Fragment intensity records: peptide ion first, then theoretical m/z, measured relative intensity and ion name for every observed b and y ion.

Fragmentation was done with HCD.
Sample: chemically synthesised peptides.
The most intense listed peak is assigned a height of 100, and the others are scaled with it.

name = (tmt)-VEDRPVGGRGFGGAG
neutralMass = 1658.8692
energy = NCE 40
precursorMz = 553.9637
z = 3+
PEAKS
Mz 147.076; ab 24; label y2
Mz 204.098; ab 5; label y3
Mz 261.119; ab 4; label y4
Mz 329.239; ab 36; label b1
Mz 365.208; ab 57; label b4(2+)
Mz 408.188; ab 2; label y5
Mz 413.735; ab 2; label b5(2+)
Mz 458.281; ab 46; label b2
Mz 463.269; ab 6; label b6(2+)
Mz 466.241; ab 6; label y11(2+)
Mz 491.780; ab 2; label b7(2+)
Mz 520.290; ab 11; label b8(2+)
Mz 544.291; ab 79; label y12(2+)
Mz 573.308; ab 65; label b3
Mz 601.805; ab 39; label y13(2+)
Mz 666.326; ab 12; label y14(2+)
Mz 735.353; ab 70; label y9
Mz 834.422; ab 22; label y10
Mz 931.474; ab 100; label y11
$$$$

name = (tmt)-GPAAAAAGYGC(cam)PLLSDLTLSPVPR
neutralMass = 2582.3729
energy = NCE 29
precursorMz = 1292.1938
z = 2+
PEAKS
Mz 175.119; ab 3; label y1
Mz 272.172; ab 18; label y2
Mz 287.192; ab 21; label b1
Mz 384.244; ab 3; label b2
Mz 455.282; ab 24; label b3
Mz 468.293; ab 26; label y4
Mz 526.319; ab 55; label b4
Mz 555.325; ab 34; label y5
Mz 597.356; ab 61; label b5
Mz 668.393; ab 74; label b6
Mz 739.430; ab 76; label b7
Mz 769.457; ab 11; label y7
Mz 796.451; ab 29; label b8
Mz 882.541; ab 100; label y8
Mz 959.515; ab 53; label b9
Mz 997.568; ab 11; label y9
Mz 1016.536; ab 21; label b10
Mz 1084.600; ab 24; label y10
Mz 1149.102; ab 16; label y23(2+)
Mz 1176.567; ab 61; label b11
Mz 1197.684; ab 16; label y11
Mz 1386.704; ab 13; label b13
Mz 1407.821; ab 61; label y13
Mz 1499.788; ab 21; label b14
Mz 1567.851; ab 13; label y14
Mz 1586.820; ab 8; label b15
Mz 1624.873; ab 47; label y15
Mz 1701.847; ab 47; label b16
Mz 1787.936; ab 16; label y16
Mz 1814.931; ab 5; label b17
Mz 1844.958; ab 45; label y17
Mz 1915.995; ab 34; label y18
Mz 1987.032; ab 24; label y19
$$$$

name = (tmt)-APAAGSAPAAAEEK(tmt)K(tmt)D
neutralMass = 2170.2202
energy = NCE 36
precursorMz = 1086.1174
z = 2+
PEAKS
Mz 301.207; ab 100; label b1
Mz 398.260; ab 6; label b2
Mz 469.297; ab 23; label b3
Mz 491.303; ab 9; label y2
Mz 540.334; ab 26; label b4
Mz 597.356; ab 11; label b5
Mz 684.388; ab 28; label b6
Mz 708.909; ab 24; label y9(2+)
Mz 744.427; ab 5; label y10(2+)
Mz 755.425; ab 41; label b7
Mz 787.943; ab 2; label y11(2+)
Mz 816.454; ab 8; label y12(2+)
Mz 840.970; ab 9; label b14(2+)
Mz 848.561; ab 18; label y3
Mz 851.972; ab 9; label y13(2+)
Mz 852.478; ab 5; label b8
Mz 887.491; ab 3; label y14(2+)
Mz 923.515; ab 7; label b9
Mz 936.017; ab 89; label y15(2+)
Mz 977.603; ab 16; label y4
Mz 994.552; ab 7; label b10
Mz 1019.599; ab 24; label b15(2+)
Mz 1065.589; ab 5; label b11
Mz 1106.646; ab 10; label y5
Mz 1177.683; ab 14; label y6
Mz 1194.632; ab 5; label b12
Mz 1248.720; ab 11; label y7
Mz 1319.757; ab 3; label y8
Mz 1323.674; ab 5; label b13
Mz 1416.810; ab 50; label y9
Mz 1487.847; ab 9; label y10
Mz 1574.879; ab 5; label y11
Mz 1631.901; ab 10; label y12
Mz 1702.938; ab 4; label y13
Mz 1871.027; ab 14; label y15
$$$$

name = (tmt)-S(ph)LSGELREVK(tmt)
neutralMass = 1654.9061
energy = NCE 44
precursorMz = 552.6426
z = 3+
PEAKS
Mz 376.276; ab 100; label y1
Mz 380.748; ab 8; label y4(2+)
Mz 397.169; ab 28; label b1
Mz 437.290; ab 100; label y5(2+)
Mz 475.344; ab 66; label y2
Mz 530.322; ab 9; label y7(2+)
Mz 573.838; ab 18; label y8(2+)
Mz 604.387; ab 59; label y3
Mz 630.380; ab 18; label y9(2+)
Mz 783.349; ab 6; label b5
$$$$

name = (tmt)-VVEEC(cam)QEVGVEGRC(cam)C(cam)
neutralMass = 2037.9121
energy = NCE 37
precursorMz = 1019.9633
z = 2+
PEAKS
Mz 179.048; ab 6; label y1
Mz 329.239; ab 100; label b1
Mz 339.079; ab 32; label y2
Mz 428.307; ab 46; label b2
Mz 552.202; ab 59; label y4
Mz 557.350; ab 43; label b3
Mz 681.244; ab 13; label y5
Mz 686.392; ab 30; label b4
Mz 837.334; ab 27; label y7
Mz 846.423; ab 15; label b5
Mz 850.927; ab 13; label b13(2+)
Mz 936.403; ab 25; label y8
Mz 974.481; ab 22; label b6
Mz 1065.445; ab 8; label y9
Mz 1103.524; ab 31; label b7
Mz 1193.504; ab 6; label y10
Mz 1202.592; ab 15; label b8
Mz 1259.614; ab 12; label b9
Mz 1353.534; ab 12; label y11
Mz 1358.682; ab 5; label b10
Mz 1482.577; ab 12; label y12
Mz 1611.620; ab 5; label y13
Mz 1710.688; ab 10; label y14
$$$$

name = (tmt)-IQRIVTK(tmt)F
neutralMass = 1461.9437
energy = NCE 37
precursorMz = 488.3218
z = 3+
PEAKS
Mz 166.086; ab 9; label y1
Mz 314.211; ab 40; label b3(2+)
Mz 343.254; ab 38; label b1
Mz 362.234; ab 2; label y4(2+)
Mz 370.753; ab 2; label b4(2+)
Mz 420.287; ab 7; label b5(2+)
Mz 470.811; ab 2; label b6(2+)
Mz 471.313; ab 29; label b2
Mz 496.826; ab 2; label y6(2+)
Mz 523.344; ab 38; label y2
Mz 560.856; ab 16; label y7(2+)
Mz 624.392; ab 100; label y3
Mz 627.414; ab 7; label b3
Mz 723.460; ab 91; label y4
Mz 740.498; ab 2; label b4
Mz 836.544; ab 29; label y5
Mz 839.566; ab 2; label b5
Mz 940.614; ab 7; label b6
$$$$

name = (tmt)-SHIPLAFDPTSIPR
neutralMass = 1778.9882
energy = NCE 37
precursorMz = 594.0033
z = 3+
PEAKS
Mz 175.119; ab 3; label y1
Mz 227.634; ab 4; label b2(2+)
Mz 272.172; ab 9; label y2
Mz 284.176; ab 11; label b3(2+)
Mz 317.202; ab 8; label b1
Mz 332.703; ab 18; label b4(2+)
Mz 335.698; ab 8; label y6(2+)
Mz 385.256; ab 2; label y3
Mz 389.245; ab 15; label b5(2+)
Mz 424.763; ab 6; label b6(2+)
Mz 454.261; ab 78; label b2
Mz 472.288; ab 8; label y4
Mz 555.811; ab 2; label b8(2+)
Mz 567.345; ab 73; label b3
Mz 573.336; ab 11; label y5
Mz 607.332; ab 1; label y11(2+)
Mz 670.388; ab 100; label y6
Mz 777.482; ab 3; label b5
Mz 785.415; ab 11; label y7
Mz 848.519; ab 3; label b6
Mz 932.484; ab 12; label y8
Mz 1003.521; ab 18; label y9
Mz 1110.615; ab 1; label b8
Mz 1116.605; ab 5; label y10
Mz 1213.658; ab 5; label y11
$$$$

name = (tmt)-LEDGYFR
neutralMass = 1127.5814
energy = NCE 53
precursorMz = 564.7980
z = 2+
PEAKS
Mz 175.119; ab 100; label y1
Mz 322.187; ab 13; label y2
Mz 343.254; ab 36; label b1
Mz 472.297; ab 26; label b2
Mz 485.251; ab 2; label y3
Mz 542.272; ab 38; label y4
Mz 587.324; ab 62; label b3
Mz 644.345; ab 25; label b4
Mz 657.299; ab 3; label y5
Mz 786.342; ab 2; label y6
$$$$

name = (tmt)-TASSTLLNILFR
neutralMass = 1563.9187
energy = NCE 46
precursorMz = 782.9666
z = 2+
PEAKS
Mz 175.119; ab 85; label y1
Mz 322.187; ab 18; label y2
Mz 331.218; ab 42; label b1
Mz 402.255; ab 25; label b2
Mz 435.271; ab 13; label y3
Mz 489.287; ab 25; label b3
Mz 576.319; ab 29; label b4
Mz 662.398; ab 9; label y5
Mz 677.367; ab 100; label b5
Mz 775.482; ab 7; label y6
Mz 790.451; ab 85; label b6
Mz 888.567; ab 6; label y7
Mz 903.535; ab 30; label b7
Mz 989.614; ab 10; label y8
Mz 1017.578; ab 31; label b8
Mz 1076.646; ab 5; label y9
Mz 1130.662; ab 2; label b9
Mz 1163.678; ab 7; label y10
Mz 1234.715; ab 8; label y11
$$$$

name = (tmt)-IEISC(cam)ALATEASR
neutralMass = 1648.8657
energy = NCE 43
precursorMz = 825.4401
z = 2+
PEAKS
Mz 175.119; ab 58; label y1
Mz 262.151; ab 11; label y2
Mz 333.188; ab 47; label y3
Mz 343.254; ab 54; label b1
Mz 462.231; ab 8; label y4
Mz 472.297; ab 100; label b2
Mz 563.278; ab 7; label y5
Mz 585.381; ab 26; label b3
Mz 634.315; ab 9; label y6
Mz 672.413; ab 17; label b4
Mz 747.400; ab 7; label y7
Mz 818.437; ab 7; label y8
Mz 832.444; ab 26; label b5
Mz 903.481; ab 38; label b6
Mz 978.467; ab 6; label y9
Mz 1016.565; ab 11; label b7
Mz 1065.499; ab 12; label y10
Mz 1087.602; ab 5; label b8
Mz 1178.583; ab 11; label y11
Mz 1188.650; ab 2; label b9
Mz 1307.626; ab 10; label y12
Mz 1388.729; ab 2; label b11
$$$$

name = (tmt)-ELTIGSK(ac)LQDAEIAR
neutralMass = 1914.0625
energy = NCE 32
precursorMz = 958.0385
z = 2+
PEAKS
Mz 175.119; ab 23; label y1
Mz 246.156; ab 8; label y2
Mz 359.213; ab 63; label b1
Mz 472.297; ab 53; label b2
Mz 559.320; ab 100; label y5
Mz 573.345; ab 76; label b3
Mz 674.347; ab 12; label y6
Mz 686.429; ab 38; label b4
Mz 743.450; ab 27; label b5
Mz 802.405; ab 12; label y7
Mz 830.482; ab 10; label b6
Mz 915.489; ab 15; label y8
Mz 1000.588; ab 27; label b7
Mz 1085.595; ab 10; label y9
Mz 1113.672; ab 22; label b8
Mz 1172.627; ab 10; label y10
Mz 1229.648; ab 69; label y11
Mz 1241.730; ab 9; label b9
Mz 1342.733; ab 26; label y12
Mz 1356.757; ab 22; label b10
Mz 1443.780; ab 20; label y13
Mz 1556.837; ab 24; label b12
$$$$

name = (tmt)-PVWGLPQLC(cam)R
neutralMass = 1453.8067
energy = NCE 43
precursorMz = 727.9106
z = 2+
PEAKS
Mz 175.119; ab 61; label y1
Mz 327.223; ab 9; label b1
Mz 335.150; ab 18; label y2
Mz 426.291; ab 76; label b2
Mz 448.234; ab 11; label y3
Mz 515.269; ab 1; label y8(2+)
Mz 576.292; ab 3; label y4
Mz 612.371; ab 24; label b3
Mz 669.392; ab 100; label b4
Mz 673.345; ab 49; label y5
Mz 782.476; ab 65; label b5
Mz 786.429; ab 6; label y6
Mz 843.451; ab 33; label y7
Mz 879.529; ab 1; label b6
Mz 1007.588; ab 10; label b7
Mz 1029.530; ab 31; label y8
Mz 1120.672; ab 1; label b8
Mz 1128.598; ab 9; label y9
$$$$